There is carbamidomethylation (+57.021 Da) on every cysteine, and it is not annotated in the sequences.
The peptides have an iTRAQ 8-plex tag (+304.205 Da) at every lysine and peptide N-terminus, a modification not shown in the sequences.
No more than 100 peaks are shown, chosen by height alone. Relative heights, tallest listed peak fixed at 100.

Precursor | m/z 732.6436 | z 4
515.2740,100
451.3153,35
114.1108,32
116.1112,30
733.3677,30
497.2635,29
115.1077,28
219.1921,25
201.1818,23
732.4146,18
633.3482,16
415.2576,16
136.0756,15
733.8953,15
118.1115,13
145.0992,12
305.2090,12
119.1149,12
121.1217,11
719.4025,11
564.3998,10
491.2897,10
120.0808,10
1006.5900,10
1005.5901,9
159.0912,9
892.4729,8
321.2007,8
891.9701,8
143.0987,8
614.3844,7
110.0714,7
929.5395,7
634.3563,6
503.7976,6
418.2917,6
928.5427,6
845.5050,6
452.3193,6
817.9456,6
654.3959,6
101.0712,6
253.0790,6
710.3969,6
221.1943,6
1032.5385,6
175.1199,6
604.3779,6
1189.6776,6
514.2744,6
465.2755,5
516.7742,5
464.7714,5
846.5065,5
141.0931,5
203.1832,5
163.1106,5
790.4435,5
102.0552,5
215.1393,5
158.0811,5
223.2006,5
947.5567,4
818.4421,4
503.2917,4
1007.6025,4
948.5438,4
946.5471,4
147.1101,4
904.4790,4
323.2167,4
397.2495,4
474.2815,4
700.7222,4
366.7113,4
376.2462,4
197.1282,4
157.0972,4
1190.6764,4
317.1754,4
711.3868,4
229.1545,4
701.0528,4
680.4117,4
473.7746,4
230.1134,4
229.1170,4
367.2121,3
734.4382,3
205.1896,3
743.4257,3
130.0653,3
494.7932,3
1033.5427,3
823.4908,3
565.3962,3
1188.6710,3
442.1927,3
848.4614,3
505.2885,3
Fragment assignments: 451.3153 y1+, 114.1108 reporter ion, 116.1112 reporter ion, 115.1077 reporter ion, 136.0756 Y immonium, 118.1115 reporter ion, 119.1149 reporter ion, 121.1217 reporter ion, 719.4025 b3+, 491.2897 b1+, 159.0912 W immonium, 892.4729 y9++ M+1, 891.9701 y9++, 614.3844 y2+, 452.3193 y1+ M+1, 101.0712 Q immonium, 1032.5385 b6+, 604.3779 b2+, 790.4435 b4+, 102.0552 E immonium, 904.4790 b5+, 743.4257 y3+, 1033.5427 b6+ M+1
Match: WLDANQLAEKDEYEYK (prob. 99%)
Modified residues: only the fixed ones
Molecular formula: C112[13C]21H203N30[15N]3O40
Monoisotopic mass: 2926.5481 Da
Precursor error: -0.9 ppm
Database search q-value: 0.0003
Protein: Heat shock protein 70 kDa (C7M84_020139, A0A3R7PWV9)
Species: Penaeus vannamei
Measured neutral mass: 2926.545 Da
Order not fixed by the main ion series: A8-Y13
Apparently also in the isolation window: AEQVLTLEPSQELK/3 at m/z 731.76, with 505.2885 b2+, 564.3998 y2+, 633.3482 b3+, 732.4146 b4+, 845.5050 b5+, 946.5471 b6+, 1005.5901 y6+, 1188.6710 b8+

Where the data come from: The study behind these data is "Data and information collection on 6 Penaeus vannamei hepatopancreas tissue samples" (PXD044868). The sample is from Penaeus vannamei. Conditions of this sample: material: hepatopancreas; treatment: white spot syndrome virus infection; time: 12 h post infection. The peptides result from digestion with trypsin. MS used: Q Exactive HF.